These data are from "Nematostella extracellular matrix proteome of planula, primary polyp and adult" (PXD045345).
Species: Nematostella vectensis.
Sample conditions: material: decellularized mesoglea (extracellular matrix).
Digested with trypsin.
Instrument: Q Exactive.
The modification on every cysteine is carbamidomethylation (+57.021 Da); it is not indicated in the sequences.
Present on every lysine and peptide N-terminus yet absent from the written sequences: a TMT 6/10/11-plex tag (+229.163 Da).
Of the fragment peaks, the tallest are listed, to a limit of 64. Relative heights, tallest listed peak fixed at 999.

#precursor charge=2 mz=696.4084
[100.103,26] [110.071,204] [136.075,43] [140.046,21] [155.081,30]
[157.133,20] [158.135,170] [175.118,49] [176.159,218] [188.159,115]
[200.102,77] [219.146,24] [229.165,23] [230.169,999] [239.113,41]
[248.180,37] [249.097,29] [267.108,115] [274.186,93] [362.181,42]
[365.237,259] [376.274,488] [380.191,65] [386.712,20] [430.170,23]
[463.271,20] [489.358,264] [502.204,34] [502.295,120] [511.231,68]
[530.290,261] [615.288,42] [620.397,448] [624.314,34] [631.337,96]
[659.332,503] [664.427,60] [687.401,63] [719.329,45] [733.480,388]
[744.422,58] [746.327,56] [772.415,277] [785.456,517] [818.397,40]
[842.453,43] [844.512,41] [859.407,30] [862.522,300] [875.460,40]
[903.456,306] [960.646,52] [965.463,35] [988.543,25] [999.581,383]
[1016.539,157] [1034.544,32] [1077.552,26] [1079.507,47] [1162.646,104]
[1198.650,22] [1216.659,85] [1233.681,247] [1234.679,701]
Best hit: YHEIMIK (confidence 0.99)
Elemental formula: C59[13C]8H108N12[15N]2O15S
Precursor error: -1.9 ppm
Intensity explained: 66%
Bond coverage: 6 of 6
Observed mass: 1390.802 Da
Stretches of unproven order: none
Fragment ions: 230.169 whole tag, 659.332 b3+, 376.274 y1+, 620.397 y3+, 733.480 y4+, 999.581 y6+, 903.456 b5+, 862.522 y5+, 772.415 b4+, 489.358 y2+, 530.290 b2+, 365.237 a1+, 110.071 immonium H, 1016.539 b6+, 502.295 a2+, 267.108 int HE, 631.337 a3+, 511.231 int HEIM, 380.191 int HEI, 687.401 precursor-H2O++, 744.422 a4+, 136.075 immonium Y, 362.181 int HEI-H2O, 239.113 int HE-CO, 844.512 y5-H2O+, 875.460 a5+, 249.097 int HE-H2O, 988.543 a6+, 386.712 b4++